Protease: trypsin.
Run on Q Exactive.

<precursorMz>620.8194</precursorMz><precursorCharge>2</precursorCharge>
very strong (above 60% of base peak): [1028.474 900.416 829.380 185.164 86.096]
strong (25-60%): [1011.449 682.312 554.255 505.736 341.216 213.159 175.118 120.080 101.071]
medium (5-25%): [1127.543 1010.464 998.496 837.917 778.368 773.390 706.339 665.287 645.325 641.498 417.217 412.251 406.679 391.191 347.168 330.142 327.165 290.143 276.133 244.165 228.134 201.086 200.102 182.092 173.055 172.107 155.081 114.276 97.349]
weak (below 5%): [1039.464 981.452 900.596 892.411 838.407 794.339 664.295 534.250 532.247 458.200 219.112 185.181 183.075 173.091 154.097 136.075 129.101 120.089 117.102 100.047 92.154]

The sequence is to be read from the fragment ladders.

The 2+ precursor at m/z 620.8194 corresponds to a neutral mass of 1239.624 Da.

y ladder, read from the C-terminal end, beginning with water plus a proton (19.018):
y1 175.118: +156.100 = R
y2 290.143: +115.025 = D
y3 391.191: +101.048 = T
y4 554.255: +163.064 = Y
y5 682.312: +128.057 = Q
y6 829.380: +147.068 = F
y7 900.416: +71.036 = A
y8 1028.474: +128.058 = Q
y9 1127.543: +99.069 = V
Between the last y ion and the whole peptide (MH+): 113.09 = L/I

Take a proton (1.007) as the start and read the b series from the N-terminus:
b2 213.159: +212.152 = a gap that fits L/I + V (order open)
b3 341.216: +128.057 = Q
b4 412.251: +71.035 = A

LVQAFQYTDR, calculated mass 1239.625 Da, is the peptide that was matched. The ladders do not distinguish L from I.

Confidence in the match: 99%
Identified fragments: 175.118 = y1; 290.143 = y2; 391.191 = y3; 554.255 = y4; 682.312 = y5; 829.380 = y6; 900.416 = y7; 1028.474 = y8; 1127.543 = y9; 213.159 = b2; 341.216 = b3; 412.251 = b4; 665.287 = y5-NH3; 406.679 = y6-NH3^2; 1010.464 = y8-H2O; 1011.449 = y8-NH3; 505.736 = y8-H2O^2; 185.164 = a2; 172.107 = internal QA-CO; 200.102 = internal QA; 219.112 = internal AF; 228.134 = internal VQ; 276.133 = internal FQ; 347.168 = internal QAF; 86.096 = imm. L/I; 101.071 = imm. Q; 120.080 = imm. F; 136.075 = imm. Y